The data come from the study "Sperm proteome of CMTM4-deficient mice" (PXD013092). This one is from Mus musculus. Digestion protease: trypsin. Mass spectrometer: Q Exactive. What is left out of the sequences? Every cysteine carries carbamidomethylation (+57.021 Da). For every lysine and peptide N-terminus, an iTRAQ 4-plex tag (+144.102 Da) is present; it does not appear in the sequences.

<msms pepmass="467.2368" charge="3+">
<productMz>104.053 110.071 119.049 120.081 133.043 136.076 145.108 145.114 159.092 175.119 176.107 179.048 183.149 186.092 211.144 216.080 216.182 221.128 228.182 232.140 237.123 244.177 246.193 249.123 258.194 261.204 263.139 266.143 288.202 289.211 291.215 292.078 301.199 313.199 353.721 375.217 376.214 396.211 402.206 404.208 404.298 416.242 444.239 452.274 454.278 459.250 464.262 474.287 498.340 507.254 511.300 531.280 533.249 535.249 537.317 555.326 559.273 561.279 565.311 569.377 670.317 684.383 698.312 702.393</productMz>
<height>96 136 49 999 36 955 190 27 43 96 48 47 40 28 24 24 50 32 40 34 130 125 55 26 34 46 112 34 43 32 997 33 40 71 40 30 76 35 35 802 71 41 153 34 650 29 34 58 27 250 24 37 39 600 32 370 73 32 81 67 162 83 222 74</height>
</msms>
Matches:
* VCMYFTYK: 0.99
PTMs: only the fixed ones
Calculated monoisotopic mass: 1398.6920 Da
Mass error: -2.4 ppm
Bonds covered: 7 of 7
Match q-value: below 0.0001
Observed mass: 1398.689 Da
Stretches of unproven order: none
Marked peaks: F immonium at 120.081; y1 at 291.215; Y immonium at 136.076; b2 at 404.208; y2 at 454.278; b3 at 535.249; y3 at 555.326; a3 at 507.254; b4 at 698.312; cleaved tag at 145.108; a4 at 670.317; b1 at 244.177; M immonium at 104.053; y4-18 at 684.383; a2 at 376.214; y4 at 702.393; a1 at 216.182; C(cam) immonium at 133.043; int CM at 292.078; y3-18 at 537.317; int FT-28 at 221.128; int FT at 249.123